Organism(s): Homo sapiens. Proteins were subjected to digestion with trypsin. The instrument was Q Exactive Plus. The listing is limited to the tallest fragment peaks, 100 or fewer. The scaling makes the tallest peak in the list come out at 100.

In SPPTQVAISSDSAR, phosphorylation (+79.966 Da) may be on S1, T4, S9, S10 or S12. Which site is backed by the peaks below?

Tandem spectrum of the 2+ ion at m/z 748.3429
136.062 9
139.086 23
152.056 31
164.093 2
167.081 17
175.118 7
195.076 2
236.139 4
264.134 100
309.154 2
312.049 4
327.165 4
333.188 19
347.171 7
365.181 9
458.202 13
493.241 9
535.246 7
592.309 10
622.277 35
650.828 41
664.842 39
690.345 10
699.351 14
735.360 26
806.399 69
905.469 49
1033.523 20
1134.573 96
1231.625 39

What is seen for y13(2+) at 664.842, y11 at 1134.573 and y12 at 1231.625 fits S1 and does not fit T4. What is seen for y8 at 806.399, y9 at 905.469 and y11 at 1134.573 fits S1 and does not fit S9. On the basis of y8 at 806.399, y9 at 905.469 and y11 at 1134.573, the site that fits is S1, not S10. It is on S1, making the peptide S[Phospho]PPTQVAISSDSAR.

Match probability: 0.99
Annotated peaks: 167.081: b2-H3PO4 | 175.118: y1 | 264.134: b3-H3PO4 | 309.154: int(PTQ-H2O) | 327.165: int(PTQ) | 333.188: y3 | 365.181: b4-H3PO4 | 493.241: b5-H3PO4 | 535.246: y5 | 592.309: b6-H3PO4 | 622.277: y6 | 664.842: y13(2+) | 699.351: precursor-H3PO4(2+) | 735.360: y7 | 806.399: y8 | 905.469: y9 | 1033.523: y10 | 1134.573: y11 | 1231.625: y12